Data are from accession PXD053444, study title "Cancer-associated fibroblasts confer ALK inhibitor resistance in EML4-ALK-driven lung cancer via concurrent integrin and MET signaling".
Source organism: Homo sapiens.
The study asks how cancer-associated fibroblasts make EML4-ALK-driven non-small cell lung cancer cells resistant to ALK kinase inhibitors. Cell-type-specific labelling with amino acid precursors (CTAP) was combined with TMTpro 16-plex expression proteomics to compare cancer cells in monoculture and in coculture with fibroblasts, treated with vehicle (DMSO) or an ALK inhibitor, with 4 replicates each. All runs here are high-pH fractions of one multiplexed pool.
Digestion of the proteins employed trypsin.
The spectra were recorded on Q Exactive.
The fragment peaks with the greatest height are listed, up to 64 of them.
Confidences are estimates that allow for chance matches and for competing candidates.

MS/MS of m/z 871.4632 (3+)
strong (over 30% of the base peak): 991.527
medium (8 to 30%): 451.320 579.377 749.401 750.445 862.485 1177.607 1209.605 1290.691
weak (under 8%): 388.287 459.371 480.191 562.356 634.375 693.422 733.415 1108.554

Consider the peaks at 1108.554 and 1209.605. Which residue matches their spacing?
It works out to 101.051, which fits threonine (T) (residue mass 101.048).

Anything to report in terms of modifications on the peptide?
Yes. Modification(s): a TMTpro tag on the N-terminus and a TMTpro tag on K17.

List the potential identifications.
[+304.2071]-DTLDIEWLLTDNEGNQK[+304.2071] - 99%

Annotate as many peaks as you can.
451.320 y1+, 562.356 y2-NH3+, 579.377 y2+, 634.375 b3+, 693.422 y3+, 733.415 y4-NH3+, 749.401 b4+, 750.445 y4+, 862.485 b5+, 991.527 b6+, 1108.554 y7+, 1177.607 b7+, 1209.605 y8+, 1290.691 b8+

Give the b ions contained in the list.
b3, b4, b5, b6, b7 and b8.

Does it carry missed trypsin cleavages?
There are none.

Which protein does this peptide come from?
CXADR-like membrane protein (CLMP, Q9H6B4), residues 45 to 61.

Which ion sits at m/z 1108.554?
The peak at m/z 1108.554 belongs to y7+, i.e. the last 7 residues (DNEGNQK), charge 1+.